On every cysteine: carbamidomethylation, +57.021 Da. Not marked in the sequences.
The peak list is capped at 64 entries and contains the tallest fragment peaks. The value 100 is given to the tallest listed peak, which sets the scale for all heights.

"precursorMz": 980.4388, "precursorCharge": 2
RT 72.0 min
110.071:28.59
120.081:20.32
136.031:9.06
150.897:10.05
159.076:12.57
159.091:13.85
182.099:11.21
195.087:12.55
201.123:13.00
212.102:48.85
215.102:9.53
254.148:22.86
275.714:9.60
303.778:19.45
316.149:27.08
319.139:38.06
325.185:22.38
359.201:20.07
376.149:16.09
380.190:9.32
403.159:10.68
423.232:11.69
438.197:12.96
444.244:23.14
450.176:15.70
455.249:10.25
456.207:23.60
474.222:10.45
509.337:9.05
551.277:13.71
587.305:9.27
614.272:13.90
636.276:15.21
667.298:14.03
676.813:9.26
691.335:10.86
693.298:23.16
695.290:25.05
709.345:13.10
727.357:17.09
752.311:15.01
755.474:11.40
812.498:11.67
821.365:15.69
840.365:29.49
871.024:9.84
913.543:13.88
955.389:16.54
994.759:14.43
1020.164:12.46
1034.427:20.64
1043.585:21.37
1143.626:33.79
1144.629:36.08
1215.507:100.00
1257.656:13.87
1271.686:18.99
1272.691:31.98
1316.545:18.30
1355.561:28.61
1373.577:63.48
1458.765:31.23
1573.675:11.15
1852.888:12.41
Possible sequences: {"GTIDSLGTPYDFGSVMHY": "confident"}
Mods: none | Chemical formula: C88H126N20O29S | Theoretical neutral mass: 1958.8720 Da | Precursor error: -4.6 ppm | Share of listed intensity explained: 45% | Measured neutral mass: 1958.863 Da
Marked peaks: 319.139 is y2; 450.176 is y3; 636.276 is y5; 693.298 is y6; 840.365 is y7; 955.389 is y8; 1215.507 is y10; 1316.545 is y11; 1373.577 is y12; 1573.675 is y14; 159.076 is b2; 474.222 is b5; 587.305 is b6; 1355.561 is y12-H2O; 254.148 is b3-H2O; 456.207 is b5-H2O; 727.357 is b8-H2O; 201.123 is internal SL; 316.149 is internal IDS; 376.149 is internal PYD; 110.071 is immonium H; 120.081 is immonium F

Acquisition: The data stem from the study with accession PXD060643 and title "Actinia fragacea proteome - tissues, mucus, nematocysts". Sample: Actinia fragacea. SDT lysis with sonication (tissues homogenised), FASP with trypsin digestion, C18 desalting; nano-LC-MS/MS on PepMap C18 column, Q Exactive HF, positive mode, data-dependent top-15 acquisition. The sample: extract: SDT buffer protein extract, trypsin digest. Proteolysis was carried out with trypsin. Setup: Q Exactive HF, HCD.